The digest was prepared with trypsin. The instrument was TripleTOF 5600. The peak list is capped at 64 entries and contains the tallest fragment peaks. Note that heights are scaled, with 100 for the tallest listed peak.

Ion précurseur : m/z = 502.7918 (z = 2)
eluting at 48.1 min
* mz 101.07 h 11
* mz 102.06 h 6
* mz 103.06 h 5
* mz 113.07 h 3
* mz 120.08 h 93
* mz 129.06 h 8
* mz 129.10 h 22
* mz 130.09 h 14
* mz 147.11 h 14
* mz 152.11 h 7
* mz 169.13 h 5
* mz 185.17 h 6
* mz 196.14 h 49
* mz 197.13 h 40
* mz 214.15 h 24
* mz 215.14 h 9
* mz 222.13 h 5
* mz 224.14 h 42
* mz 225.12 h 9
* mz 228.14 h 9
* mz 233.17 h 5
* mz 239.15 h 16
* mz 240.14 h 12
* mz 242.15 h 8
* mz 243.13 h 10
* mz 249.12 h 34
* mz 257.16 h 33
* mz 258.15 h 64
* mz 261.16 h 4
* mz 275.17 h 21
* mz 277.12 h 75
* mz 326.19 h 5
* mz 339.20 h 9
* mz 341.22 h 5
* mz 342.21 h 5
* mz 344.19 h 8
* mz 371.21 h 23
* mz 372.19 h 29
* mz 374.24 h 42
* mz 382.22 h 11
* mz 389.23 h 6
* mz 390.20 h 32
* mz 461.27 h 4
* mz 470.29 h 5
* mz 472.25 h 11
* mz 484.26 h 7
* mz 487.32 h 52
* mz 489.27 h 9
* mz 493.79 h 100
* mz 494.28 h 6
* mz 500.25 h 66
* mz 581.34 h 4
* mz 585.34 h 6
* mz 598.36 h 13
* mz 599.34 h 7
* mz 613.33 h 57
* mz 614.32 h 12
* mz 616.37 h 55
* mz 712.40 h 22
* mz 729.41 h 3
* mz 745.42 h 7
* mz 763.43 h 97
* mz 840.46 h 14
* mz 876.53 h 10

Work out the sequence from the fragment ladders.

The neutral mass of the precursor (m/z 502.7918, 2+) is 1003.569 Da.

y series (read from the C-terminus; start 19.018, water plus a proton):
y1 147.11: +128.09 = K
y2 275.17: +128.06 = Q
y3 374.24: +99.07 = V
y4 487.32: +113.08 = L/I
y5 616.37: +129.05 = E
y6 763.43: +147.06 = F
y7 876.53: +113.10 = L/I
Last y ion to whole peptide (MH+): 128.05 = Q

For the matched peptide, QLFELVQK, the calculated mass is 1003.570 Da. The steps do not tell L from I, so the letters chosen there are not shown by the ladders.

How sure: 0.99
Peaks accounted for: a1 at 101.07 | E immonium at 102.06 | F immonium at 120.08 | y1-H2O at 129.10 | y1-NH3 at 130.09 | y1 at 147.11 | a2 at 214.15 | EL-CO internal at 215.14 | b2-H2O at 224.14 | b2-NH3 at 225.12 | VQ internal at 228.14 | b2 at 242.15 | EL internal at 243.13 | FE-CO internal at 249.12 | y2-H2O at 257.16 | y2-NH3 at 258.15 | y2 at 275.17 | FE internal at 277.12 | LVQ internal at 341.22 | b3-H2O at 371.21 | b3-NH3 at 372.19 | y3 at 374.24 | y6(2+) at 382.22 | LFE internal at 390.20 | y4-NH3 at 470.29 | y4 at 487.32 | FELV internal at 489.27 | precursor-H2O(2+) at 493.79 | precursor-NH3(2+) at 494.28 | b4-H2O at 500.25 | y5-H2O at 598.36 | y5-NH3 at 599.34 | b5-H2O at 613.33 | b5-NH3 at 614.32 | y5 at 616.37 | b6-H2O at 712.40 | y6-H2O at 745.42 | y6 at 763.43 | b7-H2O at 840.46 | y7 at 876.53